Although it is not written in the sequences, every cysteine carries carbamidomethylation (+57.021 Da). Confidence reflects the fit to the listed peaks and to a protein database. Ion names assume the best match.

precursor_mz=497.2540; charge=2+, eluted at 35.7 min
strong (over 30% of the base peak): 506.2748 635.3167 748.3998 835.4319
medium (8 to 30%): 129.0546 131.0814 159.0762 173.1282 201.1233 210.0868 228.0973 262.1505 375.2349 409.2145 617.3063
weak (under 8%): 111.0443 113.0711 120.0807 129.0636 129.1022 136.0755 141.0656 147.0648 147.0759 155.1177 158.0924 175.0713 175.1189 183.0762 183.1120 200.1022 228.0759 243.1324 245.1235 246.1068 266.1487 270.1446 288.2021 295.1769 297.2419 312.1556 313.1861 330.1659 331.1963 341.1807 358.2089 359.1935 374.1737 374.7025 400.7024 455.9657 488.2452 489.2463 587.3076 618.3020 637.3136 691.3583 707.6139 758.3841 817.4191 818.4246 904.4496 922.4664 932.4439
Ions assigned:
mz,ion
175.1189,y1 +R
262.1505,y2 +S
375.2349,y3 +L
506.2748,y4 +M
635.3167,y5 +E
748.3998,y6 +L
374.7025,y6++
835.4319,y7 +S
922.4664,y8 +S
159.0762,b2 +AS
246.1068,b3 +S
359.1935,b4 +L
158.0924,y1-NH3
245.1235,y2-NH3
358.2089,y3-NH3
489.2463,y4-NH3
617.3063,y5-H2O
817.4191,y7-H2O
409.2145,y7-H2O++
904.4496,y8-H2O
141.0656,b2-H2O
228.0973,b3-H2O
341.1807,b4-H2O
131.0814,a2
331.1963,a4
488.2452,precursor-H2O++
147.0759,SS-CO internal
173.1282,SL-CO internal
175.0713,SS internal
183.1120,SL-H2O internal
201.1233,SL internal
243.1324,LE internal
312.1556,SLE-H2O internal
330.1659,SLE internal
374.1737,LEM internal
818.4246,y7-H2O 13C
Sequences that fit:
  ASSLEMLSR (confident)
Chemical formula: C40H72N12O15S; Monoisotopic mass: 992.4961 Da; Share of listed intensity explained: 82%; Cleavages seen: 8 of 8; Source protein: Intelectin-2 (ITLN2, Q8WWU7); Protein positions: 29-37; Neutral mass: 992.493 Da; Residues the ladder does not order: none

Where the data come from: The sample is from Homo sapiens. The data were collected using HCD fragmentation.